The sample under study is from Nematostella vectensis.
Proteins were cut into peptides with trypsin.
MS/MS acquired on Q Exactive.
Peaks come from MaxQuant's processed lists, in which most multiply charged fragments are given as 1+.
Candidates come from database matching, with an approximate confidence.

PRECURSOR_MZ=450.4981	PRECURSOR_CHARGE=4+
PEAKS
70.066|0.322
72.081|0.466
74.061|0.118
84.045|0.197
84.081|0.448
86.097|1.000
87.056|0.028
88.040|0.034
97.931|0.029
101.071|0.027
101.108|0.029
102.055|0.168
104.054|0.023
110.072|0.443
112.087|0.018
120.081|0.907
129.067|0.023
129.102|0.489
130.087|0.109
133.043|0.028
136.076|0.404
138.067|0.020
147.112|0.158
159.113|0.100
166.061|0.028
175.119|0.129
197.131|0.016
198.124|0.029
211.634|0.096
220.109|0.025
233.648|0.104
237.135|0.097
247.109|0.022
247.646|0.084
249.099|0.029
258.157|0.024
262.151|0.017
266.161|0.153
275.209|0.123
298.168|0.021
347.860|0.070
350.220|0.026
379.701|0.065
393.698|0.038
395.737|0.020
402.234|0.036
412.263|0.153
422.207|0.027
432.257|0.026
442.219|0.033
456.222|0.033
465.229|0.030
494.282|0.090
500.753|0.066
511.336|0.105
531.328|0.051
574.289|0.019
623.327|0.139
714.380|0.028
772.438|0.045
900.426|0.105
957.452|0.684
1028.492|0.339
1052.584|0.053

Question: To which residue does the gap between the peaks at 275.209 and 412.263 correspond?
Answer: The spacing of 137.054 matches histidine (H), whose residue mass is 137.059.

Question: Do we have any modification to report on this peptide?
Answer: Negative.

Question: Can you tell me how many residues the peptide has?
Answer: Peptide length = 16 residues.

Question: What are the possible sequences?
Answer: TRVHEYGGGAFLVHKK (confidence 0.99)

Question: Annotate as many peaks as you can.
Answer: immonium L/I (86.097), immonium F (120.081), b9 (957.452), y1-H2O (129.102), immonium V (72.081), immonium K-NH3 (84.081), immonium H (110.072), immonium Y (136.076), b10 (1028.492), immonium E-H2O (84.045), immonium E (102.055), y1 (147.112), internal-HK (266.161), y3 (412.263), b5 (623.327), y2 (275.209), y1^2+ (74.061), y1-NH3 (130.087), y4 (511.336), b8 (900.426), internal-VH (237.135), b4 (494.282), b4^2+ (247.646), b6^2+ (393.698), immonium K (101.108), y3-NH3^2+ (198.124), internal-GA-CO (101.071), b7^2+ (422.207), internal-LVH (350.220), b2 (258.157), internal-GA (129.067), immonium R-NH3 (112.087)